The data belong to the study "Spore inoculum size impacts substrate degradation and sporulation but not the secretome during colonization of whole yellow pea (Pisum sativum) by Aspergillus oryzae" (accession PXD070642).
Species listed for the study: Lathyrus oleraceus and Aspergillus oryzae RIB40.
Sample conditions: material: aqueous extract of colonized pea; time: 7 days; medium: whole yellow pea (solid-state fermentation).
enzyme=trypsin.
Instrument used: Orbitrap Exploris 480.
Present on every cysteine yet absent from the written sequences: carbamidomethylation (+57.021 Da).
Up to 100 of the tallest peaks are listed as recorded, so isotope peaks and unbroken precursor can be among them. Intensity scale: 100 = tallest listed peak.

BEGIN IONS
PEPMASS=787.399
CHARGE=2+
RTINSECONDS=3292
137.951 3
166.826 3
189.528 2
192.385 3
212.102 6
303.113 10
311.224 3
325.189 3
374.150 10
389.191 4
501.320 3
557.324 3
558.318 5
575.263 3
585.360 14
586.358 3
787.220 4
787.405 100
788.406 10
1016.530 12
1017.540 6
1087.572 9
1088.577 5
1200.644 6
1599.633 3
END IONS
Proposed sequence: ACAALAGSATDPLDIK
Assignment confidence: fairly high
PTMs: only the fixed ones; Calculated monoisotopic mass: 1572.7818 Da; Share of listed intensity explained: 76%; Backbone bonds with an ion: 5 of 15; Protein: DNA, SC138 (AO090138000196, Q2U1K8); Species: Aspergillus oryzae
Assignments:
| m/z | ion |
|---|---|
| 303.11 | b3 |
| 374.15 | b4 |
| 585.36 | y5 |
| 586.36 | y5 isotope |
| 787.41 | precursor^2+ |
| 1016.53 | y10 |
| 1017.54 | y10 isotope |
| 1087.57 | y11 |
| 1088.58 | y11 isotope |
| 1200.64 | y12 |